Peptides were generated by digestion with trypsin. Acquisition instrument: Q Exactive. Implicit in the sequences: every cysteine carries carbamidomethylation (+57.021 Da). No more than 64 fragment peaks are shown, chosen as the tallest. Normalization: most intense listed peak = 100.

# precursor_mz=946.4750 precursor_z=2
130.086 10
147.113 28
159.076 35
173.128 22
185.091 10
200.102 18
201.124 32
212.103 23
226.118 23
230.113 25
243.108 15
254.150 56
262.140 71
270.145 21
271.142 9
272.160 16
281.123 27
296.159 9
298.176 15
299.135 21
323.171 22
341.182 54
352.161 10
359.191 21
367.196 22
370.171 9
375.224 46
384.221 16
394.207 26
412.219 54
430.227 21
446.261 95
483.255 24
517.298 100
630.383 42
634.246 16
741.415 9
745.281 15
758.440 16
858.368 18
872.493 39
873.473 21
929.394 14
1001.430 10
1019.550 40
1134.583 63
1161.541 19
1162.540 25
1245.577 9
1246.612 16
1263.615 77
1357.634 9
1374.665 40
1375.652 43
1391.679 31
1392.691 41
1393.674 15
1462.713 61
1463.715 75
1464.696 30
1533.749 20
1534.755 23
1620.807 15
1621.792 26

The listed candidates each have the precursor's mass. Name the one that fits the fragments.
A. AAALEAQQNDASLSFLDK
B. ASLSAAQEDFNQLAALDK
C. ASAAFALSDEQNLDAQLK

Answer B: ASLSAAQEDFNQLAALDK.

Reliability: 99%
Peaks accounted for:
517.298 y5
446.261 y4
1263.615 y11
1463.715 y13 iso1
262.140 y2
1134.583 y10
1462.713 y13
254.150 b3-H2O
341.182 b4-H2O
412.219 b5-H2O
375.224 y3
1375.652 b13
630.383 y6
1392.691 y12 iso1
1374.665 y12-NH3
1019.550 y9
159.076 b2
201.124 int. SL
1391.679 y12
147.113 y1
230.113 int. SAA
483.255 b6-H2O
212.103 int. SAA-H2O
1534.755 y14 iso1
173.128 int. SL-CO
430.227 b5
359.191 b4
1533.749 y14
200.102 int. AQ
272.160 b3
758.440 y7
384.221 int. QLAA
243.108 int. NQ
130.086 y1-NH3
1357.634 b13-H2O
271.142 int. AAQ
741.415 y7-NH3